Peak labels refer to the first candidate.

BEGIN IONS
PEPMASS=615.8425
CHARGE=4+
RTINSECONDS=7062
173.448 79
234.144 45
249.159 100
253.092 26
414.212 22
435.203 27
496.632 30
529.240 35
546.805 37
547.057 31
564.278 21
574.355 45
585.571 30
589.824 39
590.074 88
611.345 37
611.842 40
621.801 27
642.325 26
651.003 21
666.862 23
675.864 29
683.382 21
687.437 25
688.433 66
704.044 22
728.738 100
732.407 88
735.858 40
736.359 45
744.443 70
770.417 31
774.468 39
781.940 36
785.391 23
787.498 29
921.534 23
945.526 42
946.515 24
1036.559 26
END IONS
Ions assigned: 234.144 [y2 +SK]; 574.355 [y5 +NII]; 687.437 [y6 +I]; 774.468 [y7 +S]; 921.534 [y8 +F]; 1036.559 [y9 +D]; 611.345 [y11++ +GK]; 675.864 [y12++ +E]; 732.407 [y13++ +L]; 781.940 [y14++ +V]; 728.738 [y19+++]; 414.212 [b3 +YIH]; 529.240 [b4 +D]; 642.325 [b5 +L]; 770.417 [b6 +K]; 666.862 [y12-H2O++]; 546.805 [b9-H2O++]; 249.159 [a2]; 253.092 [internal HD]; 611.842 [y11++ iso1]
Candidate peptides:
* YIHDLKQVLEGKDFSINIISK (very high)
Mods: none
Share of listed intensity explained: 52%
Bonds covered: 15 of 20
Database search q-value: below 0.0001

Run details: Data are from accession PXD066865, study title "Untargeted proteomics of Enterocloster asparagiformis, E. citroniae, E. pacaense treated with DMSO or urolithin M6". Conditions of this sample: material: cell lysate; treatment: vehicle (DMSO); time: 4 h. Protease used: trypsin. Spectrometer: Orbitrap Fusion.